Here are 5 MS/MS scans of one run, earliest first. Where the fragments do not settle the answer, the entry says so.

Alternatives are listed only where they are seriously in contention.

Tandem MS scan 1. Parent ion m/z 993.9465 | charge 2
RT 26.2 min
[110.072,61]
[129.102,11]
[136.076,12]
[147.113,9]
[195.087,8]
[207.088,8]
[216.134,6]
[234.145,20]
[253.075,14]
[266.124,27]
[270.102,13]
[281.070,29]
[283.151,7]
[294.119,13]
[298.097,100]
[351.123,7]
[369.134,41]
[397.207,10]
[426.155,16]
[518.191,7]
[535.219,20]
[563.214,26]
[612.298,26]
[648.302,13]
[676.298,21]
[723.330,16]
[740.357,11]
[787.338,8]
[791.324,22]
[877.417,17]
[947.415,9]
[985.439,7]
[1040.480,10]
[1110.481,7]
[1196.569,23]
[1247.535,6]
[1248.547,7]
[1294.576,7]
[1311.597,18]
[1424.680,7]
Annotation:
mz,ion
147.113,y1 +K
234.145,y2 +S
397.207,y3 +Y
612.298,y6 +GGT
740.357,y7 +Q
877.417,y8 +H
1040.480,y9 +Y
1196.569,y11 +GV
1311.597,y12 +N[+0.9840]
1424.680,y13 +L
298.097,b2 +C[+57.0215]H
369.134,b3 +A
426.155,b4 +G
563.214,b5 +H
676.298,b6 +L
791.324,b7 +N[+0.9840]
947.415,b9 +GV
1110.481,b10 +Y
1247.535,b11 +H
129.102,y1-H2O
216.134,y2-H2O
723.330,y7-NH3
1294.576,y12-NH3
351.123,b3-H2O
787.338,b15-NH3^2+
270.102,a2
535.219,a5
648.302,a6
985.439,precursor-NH3^2+
195.087,int(GH)
266.124,int(HQ)
110.072,Imm-H
136.076,Imm-Y
1248.547,b11 isotope
Potential peptides:
1. C[+57.0215]HAGHLN[+0.9840]GVYHQGGTYSK | high, 99%
Elemental formula: C85H123N27O27S
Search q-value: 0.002
Protein: Fibrinogen gamma chain (Fgg, Q8VCM7)
Taxon: Mus musculus
Measured neutral mass: 1985.878 Da
Order taken from the database: C1-H2, G8-V9, G13-T15

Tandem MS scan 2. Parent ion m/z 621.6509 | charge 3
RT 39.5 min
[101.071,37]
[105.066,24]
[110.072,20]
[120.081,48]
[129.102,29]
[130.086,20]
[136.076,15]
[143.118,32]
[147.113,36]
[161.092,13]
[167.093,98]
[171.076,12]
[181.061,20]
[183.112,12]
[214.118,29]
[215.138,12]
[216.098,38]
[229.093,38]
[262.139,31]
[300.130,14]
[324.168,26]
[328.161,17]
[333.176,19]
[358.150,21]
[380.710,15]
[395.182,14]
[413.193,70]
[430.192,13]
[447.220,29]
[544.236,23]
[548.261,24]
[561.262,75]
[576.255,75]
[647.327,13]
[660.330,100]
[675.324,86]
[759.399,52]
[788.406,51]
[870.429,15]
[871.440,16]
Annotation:
mz,ion
147.113,y1 +K
262.139,y2 +D
333.176,y3 +A
167.093,y3^2+
447.220,y4 +N
561.262,y5 +N
660.330,y6 +V
759.399,y7 +V
413.193,b3 +[+57.0215]-FAH
576.255,b4 +Y
675.324,b5 +V
788.406,b6 +I
129.102,y1-H2O
130.086,y1-NH3
430.192,y4-NH3
544.236,y5-NH3
870.429,y8-NH3
395.182,b3-H2O
871.440,b7-H2O
548.261,a4
647.327,a5
214.118,int(VN)
215.138,int(IT)
216.098,int(SQ)
229.093,int(NN)
300.130,int(NNA)
328.161,int(VNN)
101.071,Imm-Q
110.072,Imm-H
120.081,Imm-F
136.076,Imm-Y
Potential peptides:
1. [+57.0215]-FAHYVITSQVVNNADK | low, 45%
2. FAH[+57.0215]YVITSQVVNNADK | very low, 25%
3. none of these | very low, 30%
Too few site-determining ions to place the modification firmly.
Measured neutral mass: 1861.931 Da

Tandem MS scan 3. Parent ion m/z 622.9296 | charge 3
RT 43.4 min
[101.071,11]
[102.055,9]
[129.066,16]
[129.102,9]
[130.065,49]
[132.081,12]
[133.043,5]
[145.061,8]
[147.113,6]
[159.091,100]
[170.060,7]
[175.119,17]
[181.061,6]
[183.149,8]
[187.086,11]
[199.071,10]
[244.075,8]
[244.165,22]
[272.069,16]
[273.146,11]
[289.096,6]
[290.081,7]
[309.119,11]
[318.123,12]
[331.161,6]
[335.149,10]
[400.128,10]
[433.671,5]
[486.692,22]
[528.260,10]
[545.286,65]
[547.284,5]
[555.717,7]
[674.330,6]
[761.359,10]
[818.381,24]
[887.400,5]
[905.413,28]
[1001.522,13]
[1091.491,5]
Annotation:
mz,ion
175.119,y1 +R
335.149,y2 +C[+57.0215]
545.286,y4 +PI
273.146,y4^2+
674.330,y5 +E
761.359,y6 +S
818.381,y7 +G
905.413,y8 +S
1091.491,y9 +W
290.081,b2 +EC[+57.0215]
318.123,y2-NH3
528.260,y4-NH3
887.400,y8-H2O
272.069,b2-H2O
400.128,b3-H2O
102.055,a1
145.061,int(SG)
289.096,int(C[+57.0215]Q)
101.071,Imm-Q
133.043,Imm-C(cam)
159.091,Imm-W
Potential peptides:
1. EC[+57.0215]QSN[+0.9840]GVWSGSEPIC[+57.0215]R | fairly high, 90%
Elemental formula: C75H115N23O29S2
Measured neutral mass: 1865.767 Da
Order taken from the database: E1-C2, Q3-V7, P13-I14

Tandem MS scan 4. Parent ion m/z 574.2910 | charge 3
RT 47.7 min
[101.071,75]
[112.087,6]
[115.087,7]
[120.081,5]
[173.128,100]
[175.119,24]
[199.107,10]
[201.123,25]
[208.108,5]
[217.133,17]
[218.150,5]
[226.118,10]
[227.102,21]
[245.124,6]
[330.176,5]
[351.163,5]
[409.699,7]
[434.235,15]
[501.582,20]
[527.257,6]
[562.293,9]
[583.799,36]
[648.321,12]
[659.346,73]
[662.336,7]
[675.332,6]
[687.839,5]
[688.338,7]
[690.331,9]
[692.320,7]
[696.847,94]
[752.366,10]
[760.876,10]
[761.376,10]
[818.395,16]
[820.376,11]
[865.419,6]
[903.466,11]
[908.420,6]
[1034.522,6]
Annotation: nothing assigned
Potential peptides: no reliable match
Measured neutral mass: 1719.851 Da

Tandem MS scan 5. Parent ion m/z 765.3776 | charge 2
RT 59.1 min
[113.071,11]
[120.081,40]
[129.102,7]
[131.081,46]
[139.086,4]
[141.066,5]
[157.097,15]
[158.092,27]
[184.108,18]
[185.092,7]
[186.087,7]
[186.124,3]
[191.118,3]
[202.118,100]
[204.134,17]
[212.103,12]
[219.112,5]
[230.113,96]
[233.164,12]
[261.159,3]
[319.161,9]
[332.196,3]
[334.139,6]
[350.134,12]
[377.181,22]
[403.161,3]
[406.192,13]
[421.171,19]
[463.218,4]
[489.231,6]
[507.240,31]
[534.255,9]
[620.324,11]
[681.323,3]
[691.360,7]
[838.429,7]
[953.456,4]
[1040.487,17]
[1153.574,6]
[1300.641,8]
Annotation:
mz,ion
204.134,y2 +GK
319.161,y3 +D
406.192,y4 +S
507.240,y5 +T
620.324,y6 +I
691.360,y7 +A
838.429,y8 +F
953.456,y9 +D
1040.487,y10 +S
1153.574,y11 +I
1300.641,y12 +F
230.113,b2 +[+57.0215]-TA
377.181,b3 +F
129.102,y1-H2O
186.124,y2-H2O
489.231,y5-H2O
212.103,b2-H2O
131.081,a1
202.118,a2
191.118,int(AF-CO)
219.112,int(AF)
233.164,int(FI-CO)
261.159,int(FI)
332.196,int(AFI)
334.139,int(DFA)
350.134,int(SDF)
421.171,int(SDFA)
463.218,int(FISD)
120.081,Imm-F
Potential peptides:
1. [+57.0215]-TAFISDFAITSDGK | medium, 70%
2. none of these | very low, 30%
Measured neutral mass: 1528.741 Da

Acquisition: This sample is of Mus musculus origin. Conditions of this sample: strain: CD1; material: plasma; extract: heparin-bound fraction; health: normal pancreas. Proteins were proteolysed with trypsin. The experiment used Q Exactive as its mass spectrometer.